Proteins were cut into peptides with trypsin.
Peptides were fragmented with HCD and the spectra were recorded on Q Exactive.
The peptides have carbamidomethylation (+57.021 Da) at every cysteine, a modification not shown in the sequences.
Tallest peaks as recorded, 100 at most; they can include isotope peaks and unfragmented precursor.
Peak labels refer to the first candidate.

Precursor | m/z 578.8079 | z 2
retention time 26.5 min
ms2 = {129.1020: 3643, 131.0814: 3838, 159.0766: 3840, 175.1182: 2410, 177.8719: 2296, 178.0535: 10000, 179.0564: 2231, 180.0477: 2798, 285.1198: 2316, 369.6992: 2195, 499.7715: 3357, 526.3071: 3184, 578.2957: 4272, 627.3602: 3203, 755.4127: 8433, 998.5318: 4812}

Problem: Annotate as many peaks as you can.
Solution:
- 175.1182: y1
- 526.3071: y4
- 627.3602: y5
- 755.4127: y6
- 998.5318: y9
- 499.7715: y9++
- 159.0766: b2
- 369.6992: y6-NH3++
- 285.1198: b4-H2O
- 131.0814: a2

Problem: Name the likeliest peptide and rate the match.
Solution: SASGVQTHTLR
Match probability: 0.99
Next best: none

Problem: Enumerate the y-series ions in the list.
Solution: y1, y4, y5, y6 and y9.

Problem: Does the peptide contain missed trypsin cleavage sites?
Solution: No.

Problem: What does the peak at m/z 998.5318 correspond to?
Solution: The peak at m/z 998.5318 belongs to y9, i.e. the last 9 residues (SGVQTHTLR), charge 1+.